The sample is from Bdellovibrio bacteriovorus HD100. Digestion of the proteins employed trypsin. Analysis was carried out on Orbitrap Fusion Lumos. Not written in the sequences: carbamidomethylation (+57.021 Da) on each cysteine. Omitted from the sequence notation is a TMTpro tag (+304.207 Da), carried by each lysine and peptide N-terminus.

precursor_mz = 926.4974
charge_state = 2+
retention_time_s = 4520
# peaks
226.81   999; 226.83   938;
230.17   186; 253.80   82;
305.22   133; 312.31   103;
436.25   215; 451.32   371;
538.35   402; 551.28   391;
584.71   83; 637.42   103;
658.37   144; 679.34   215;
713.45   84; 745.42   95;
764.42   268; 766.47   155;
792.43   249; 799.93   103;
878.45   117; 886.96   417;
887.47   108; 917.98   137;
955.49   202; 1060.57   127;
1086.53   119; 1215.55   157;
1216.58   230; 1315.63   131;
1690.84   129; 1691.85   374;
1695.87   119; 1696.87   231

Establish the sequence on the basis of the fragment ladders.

The precursor's neutral mass is 1850.980 Da, given m/z 926.4974 and charge 2+.

y series, C-terminal residue first, counted from water plus a proton (19.018):
y1 451.32: +432.30 = K(+304.21)
y2 538.35: +87.03 = S
y3 637.42: +99.07 = V
y4 766.47: +129.05 = E
y6 1060.57: +294.10 = perhaps F + M(+15.99), or M + Y (order unknown)
Last y ion to MH+: 791.42 = an unread stretch

b ions, from the N-terminus, starting at a proton (1.007):
b1 436.25: +435.24 = M with the terminal +304.21
b2 551.28: +115.03 = D
b3 679.34: +128.06 = Q
b4 792.43: +113.09 = L/I
b5 955.49: +163.06 = Y
b6 1086.53: +131.04 = M
b7 1215.55: +129.02 = E
Between the last b ion and the whole peptide (MH+ - H2O): 618.43 = an unread stretch

It matches MDQLYMEVSK, which is 1850.977 Da by calculation. The mass differences alone cannot distinguish L from I.

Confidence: 99%
Fragment ions:
538.35	y2
551.28	b2
451.32	y1
792.43	b4
679.34	b3
436.25	b1
955.49	b5
1215.55	b7
766.47	y4
917.98	p-NH3^2
305.22	intact tag
1060.57	y6
1086.53	b6
637.42	y3